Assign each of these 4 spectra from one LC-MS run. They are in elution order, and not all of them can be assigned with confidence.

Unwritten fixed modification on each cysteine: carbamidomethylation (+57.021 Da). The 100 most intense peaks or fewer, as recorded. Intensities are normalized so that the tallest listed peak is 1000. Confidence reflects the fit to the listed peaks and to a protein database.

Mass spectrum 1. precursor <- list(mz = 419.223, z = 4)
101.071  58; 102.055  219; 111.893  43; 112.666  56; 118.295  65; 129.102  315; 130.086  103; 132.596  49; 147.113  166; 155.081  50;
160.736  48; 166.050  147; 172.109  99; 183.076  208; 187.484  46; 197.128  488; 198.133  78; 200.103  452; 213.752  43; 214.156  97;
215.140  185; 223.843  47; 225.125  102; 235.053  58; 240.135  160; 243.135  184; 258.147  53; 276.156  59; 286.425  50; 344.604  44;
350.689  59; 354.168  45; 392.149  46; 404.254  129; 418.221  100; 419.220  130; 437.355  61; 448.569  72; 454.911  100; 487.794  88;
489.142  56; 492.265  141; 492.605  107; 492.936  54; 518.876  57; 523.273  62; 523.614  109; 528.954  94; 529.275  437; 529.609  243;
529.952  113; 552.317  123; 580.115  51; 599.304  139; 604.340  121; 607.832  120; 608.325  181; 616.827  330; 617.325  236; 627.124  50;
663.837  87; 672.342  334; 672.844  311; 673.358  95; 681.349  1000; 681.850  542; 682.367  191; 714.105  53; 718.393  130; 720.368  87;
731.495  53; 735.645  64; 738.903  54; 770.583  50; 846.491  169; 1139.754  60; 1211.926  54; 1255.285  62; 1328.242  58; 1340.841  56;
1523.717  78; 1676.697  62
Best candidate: AQIEEEKKNAEKEK (confident, 99%)
Matched peaks: 147.11 -> y1; 276.16 -> y2; 404.25 -> y3; 604.34 -> y5; 487.79 -> y8²⁺; 552.32 -> y9²⁺; 616.83 -> y10²⁺; 681.35 -> y11²⁺; 492.27 -> y12³⁺; 200.10 -> b2; 129.10 -> y1-H2O; 130.09 -> y1-NH3; 258.15 -> y2-H2O; 350.69 -> y6-H2O²⁺; 607.83 -> y10-H2O²⁺; 608.33 -> y10-NH3²⁺; 672.34 -> y11-H2O²⁺; 183.08 -> b2-NH3; 172.11 -> a2; 215.14 -> int. IE-CO; 225.13 -> int. IE-H2O; 243.14 -> int. IE; 101.07 -> immonium Q; 102.06 -> immonium E; 617.33 -> y10²⁺+i; 672.84 -> y11-H2O²⁺+i; 681.85 -> y11²⁺+i

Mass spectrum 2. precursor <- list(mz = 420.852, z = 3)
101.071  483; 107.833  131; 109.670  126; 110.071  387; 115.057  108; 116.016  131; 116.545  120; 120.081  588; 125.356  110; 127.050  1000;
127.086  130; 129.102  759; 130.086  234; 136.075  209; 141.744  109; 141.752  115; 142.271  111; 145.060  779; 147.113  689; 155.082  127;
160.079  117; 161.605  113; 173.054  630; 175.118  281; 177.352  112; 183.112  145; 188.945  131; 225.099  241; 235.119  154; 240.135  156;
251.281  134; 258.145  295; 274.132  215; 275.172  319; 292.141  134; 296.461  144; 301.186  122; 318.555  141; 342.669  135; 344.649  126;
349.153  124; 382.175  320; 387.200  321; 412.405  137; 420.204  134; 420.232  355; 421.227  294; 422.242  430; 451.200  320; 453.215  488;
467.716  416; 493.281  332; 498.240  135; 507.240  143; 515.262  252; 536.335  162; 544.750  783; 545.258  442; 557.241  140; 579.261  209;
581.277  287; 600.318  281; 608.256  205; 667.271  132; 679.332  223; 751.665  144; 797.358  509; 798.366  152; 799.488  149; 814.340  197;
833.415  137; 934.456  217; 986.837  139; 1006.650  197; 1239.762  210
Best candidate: GDGPHGSCAFQK (confident, 99%)
Matched peaks: 147.11 -> y1; 275.17 -> y2; 493.28 -> y4; 797.36 -> y7; 467.72 -> y8²⁺; 544.75 -> y10²⁺; 173.05 -> b2; 129.10 -> y1-H2O; 130.09 -> y1-NH3; 258.15 -> y2-NH3; 507.24 -> y9-H2O²⁺; 145.06 -> a2; 292.14 -> int. GPH; 101.07 -> immonium Q; 110.07 -> immonium H; 120.08 -> immonium F; 798.37 -> y7+i

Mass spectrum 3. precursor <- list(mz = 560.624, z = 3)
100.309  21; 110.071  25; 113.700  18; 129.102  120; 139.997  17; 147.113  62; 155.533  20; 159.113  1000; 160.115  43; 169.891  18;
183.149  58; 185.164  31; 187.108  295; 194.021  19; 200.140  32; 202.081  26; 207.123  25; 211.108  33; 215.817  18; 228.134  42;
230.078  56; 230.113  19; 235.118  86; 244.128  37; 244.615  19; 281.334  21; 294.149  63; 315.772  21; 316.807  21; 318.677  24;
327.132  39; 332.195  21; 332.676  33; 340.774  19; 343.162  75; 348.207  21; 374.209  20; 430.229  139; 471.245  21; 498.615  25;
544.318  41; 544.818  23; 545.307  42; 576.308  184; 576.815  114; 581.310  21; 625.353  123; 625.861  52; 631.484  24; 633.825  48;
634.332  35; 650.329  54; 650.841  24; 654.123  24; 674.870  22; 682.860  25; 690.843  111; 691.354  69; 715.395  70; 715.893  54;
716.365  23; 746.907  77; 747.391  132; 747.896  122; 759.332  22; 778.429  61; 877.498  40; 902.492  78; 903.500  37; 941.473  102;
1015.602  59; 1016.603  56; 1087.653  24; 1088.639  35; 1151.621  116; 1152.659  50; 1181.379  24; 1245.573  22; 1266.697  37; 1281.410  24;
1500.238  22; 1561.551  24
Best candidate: SVINDPIYKENIM(+15.99)K (confident, 99%)
Matched peaks: 147.11 -> y1; 294.15 -> y2; 650.33 -> y5; 778.43 -> y6; 941.47 -> y7; 471.25 -> y7²⁺; 1151.62 -> y9; 576.31 -> y9²⁺; 633.83 -> y10²⁺; 690.84 -> y11²⁺; 747.39 -> y12²⁺; 187.11 -> b2; 129.10 -> y1-H2O; 159.11 -> a2; 200.14 -> int. IN-CO; 202.08 -> int. ND-CO; 228.13 -> int. IN; 230.08 -> int. ND; 327.13 -> int. NDP; 343.16 -> int. IND; 374.21 -> int. PIY; 160.12 -> a2+i; 576.82 -> y9²⁺+i; 634.33 -> y10²⁺+i; 747.90 -> y12²⁺+i

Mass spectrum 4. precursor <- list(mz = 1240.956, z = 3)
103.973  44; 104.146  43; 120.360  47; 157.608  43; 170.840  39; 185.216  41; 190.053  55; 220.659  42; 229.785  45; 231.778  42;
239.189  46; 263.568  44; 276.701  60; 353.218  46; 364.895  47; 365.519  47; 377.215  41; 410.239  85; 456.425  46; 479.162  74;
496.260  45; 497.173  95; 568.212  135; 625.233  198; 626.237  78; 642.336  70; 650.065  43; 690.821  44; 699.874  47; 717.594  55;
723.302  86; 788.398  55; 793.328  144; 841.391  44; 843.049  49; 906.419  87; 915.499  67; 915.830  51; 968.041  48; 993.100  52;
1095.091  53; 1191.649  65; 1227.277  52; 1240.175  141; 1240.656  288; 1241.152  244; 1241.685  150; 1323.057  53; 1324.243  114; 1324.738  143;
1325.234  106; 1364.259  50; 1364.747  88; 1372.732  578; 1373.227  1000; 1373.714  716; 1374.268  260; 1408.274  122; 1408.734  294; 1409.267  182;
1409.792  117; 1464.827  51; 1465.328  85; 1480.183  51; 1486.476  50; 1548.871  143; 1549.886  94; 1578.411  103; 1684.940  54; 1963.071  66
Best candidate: (+42.01)-M(+15.99)YSGAGPALAPPAPPPPIQGYAFKPPPRPDFGTSGR (possible, 60%)
Matched peaks: 642.34 -> y12²⁺; 1191.65 -> y22²⁺; 1372.73 -> y26²⁺; 190.05 -> b1; 497.17 -> b4; 568.21 -> b5; 625.23 -> b6; 793.33 -> b8; 906.42 -> b9; 479.16 -> b4-H2O; 626.24 -> b6+i; 1373.23 -> y26²⁺+i

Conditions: This sample is of Homo sapiens origin. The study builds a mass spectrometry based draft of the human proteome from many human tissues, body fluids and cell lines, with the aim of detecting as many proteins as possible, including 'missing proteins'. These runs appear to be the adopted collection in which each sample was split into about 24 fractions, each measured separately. The proteins underwent trypsin digestion. Which fragmentation method? HCD.